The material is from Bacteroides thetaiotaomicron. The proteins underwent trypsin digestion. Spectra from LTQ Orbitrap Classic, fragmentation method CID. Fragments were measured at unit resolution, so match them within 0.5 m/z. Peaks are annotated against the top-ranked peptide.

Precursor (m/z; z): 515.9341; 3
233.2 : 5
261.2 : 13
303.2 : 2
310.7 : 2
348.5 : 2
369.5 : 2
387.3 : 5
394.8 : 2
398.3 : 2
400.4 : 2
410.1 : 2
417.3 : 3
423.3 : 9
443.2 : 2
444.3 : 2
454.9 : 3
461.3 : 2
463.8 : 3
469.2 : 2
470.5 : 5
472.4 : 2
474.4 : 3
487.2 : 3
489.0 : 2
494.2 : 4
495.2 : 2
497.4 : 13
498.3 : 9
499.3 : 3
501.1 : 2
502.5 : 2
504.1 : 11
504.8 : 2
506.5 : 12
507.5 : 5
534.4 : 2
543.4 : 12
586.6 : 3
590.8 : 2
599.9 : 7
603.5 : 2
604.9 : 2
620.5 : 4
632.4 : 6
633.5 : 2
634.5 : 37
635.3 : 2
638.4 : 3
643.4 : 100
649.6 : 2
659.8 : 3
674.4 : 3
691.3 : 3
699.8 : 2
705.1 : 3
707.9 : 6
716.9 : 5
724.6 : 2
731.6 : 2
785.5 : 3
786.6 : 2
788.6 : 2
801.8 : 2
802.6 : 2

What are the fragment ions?
m/z 691.3: y6
m/z 543.4: y10(2+)
m/z 599.9: y11(2+) +I
m/z 643.4: y12(2+) +S
m/z 716.9: y13(2+) +F
m/z 261.2: b2 +LF
m/z 463.8: b9(2+)
m/z 634.5: y12-H2O(2+)
m/z 423.3: y12-H2O(3+)
m/z 233.2: a2

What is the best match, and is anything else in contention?
LFSIGSHLATDQEK - 99%

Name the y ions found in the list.
y6, y10, y11, y12 and y13.

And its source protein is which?
Corrinoid adenosyltransferase (yvqK, A0A174W4U7), residues 67 to 80 (shared; other genes: 1).